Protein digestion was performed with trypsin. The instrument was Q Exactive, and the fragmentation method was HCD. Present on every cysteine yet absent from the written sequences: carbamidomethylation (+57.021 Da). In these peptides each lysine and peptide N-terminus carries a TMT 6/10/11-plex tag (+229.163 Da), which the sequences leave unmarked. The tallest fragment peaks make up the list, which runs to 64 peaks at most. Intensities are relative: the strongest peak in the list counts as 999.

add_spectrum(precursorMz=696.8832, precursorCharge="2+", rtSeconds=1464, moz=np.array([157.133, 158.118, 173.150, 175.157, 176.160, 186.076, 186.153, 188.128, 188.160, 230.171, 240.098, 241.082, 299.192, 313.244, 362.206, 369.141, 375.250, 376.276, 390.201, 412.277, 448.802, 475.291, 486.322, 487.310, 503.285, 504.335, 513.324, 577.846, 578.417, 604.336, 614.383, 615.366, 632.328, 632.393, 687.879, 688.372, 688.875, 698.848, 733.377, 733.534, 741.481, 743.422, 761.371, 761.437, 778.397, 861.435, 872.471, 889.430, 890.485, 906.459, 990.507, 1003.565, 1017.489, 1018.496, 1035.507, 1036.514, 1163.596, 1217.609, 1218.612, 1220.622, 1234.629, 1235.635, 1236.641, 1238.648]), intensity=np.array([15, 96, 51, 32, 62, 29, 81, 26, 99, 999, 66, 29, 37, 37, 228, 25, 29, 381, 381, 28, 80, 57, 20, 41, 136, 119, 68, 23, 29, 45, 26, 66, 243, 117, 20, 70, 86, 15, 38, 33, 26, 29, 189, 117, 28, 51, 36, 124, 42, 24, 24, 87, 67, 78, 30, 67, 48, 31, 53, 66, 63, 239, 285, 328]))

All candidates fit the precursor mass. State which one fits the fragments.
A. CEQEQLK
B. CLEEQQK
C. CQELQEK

Answer: B
Matched b and y fragment ions: 4 for A, 12 for B and 4 for C.

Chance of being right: 0.99
Assigned peaks: 230.171 = whole tag | 362.206 = a1+ | 376.276 = y1+ | 390.201 = b1+ | 475.291 = a2+ | 486.322 = y2-H2O+ | 487.310 = y2-NH3+ | 503.285 = b2+ | 504.335 = y2+ | 604.336 = a3+ | 614.383 = y3-H2O+ | 615.366 = y3-NH3+ | 632.328 = b3+ | 632.393 = y3+ | 687.879 = prec-H2O++ | 688.372 = prec-NH3++ | 688.875 = prec-NH3++ M+1 | 733.377 = a4+ | 743.422 = y4-H2O+ | 761.371 = b4+ | 761.437 = y4+ | 861.435 = a5+ | 872.471 = y5-H2O+ | 889.430 = b5+ | 890.485 = y5+ | 1003.565 = y6+ | 1017.489 = b6+ | 1018.496 = b6+ M+1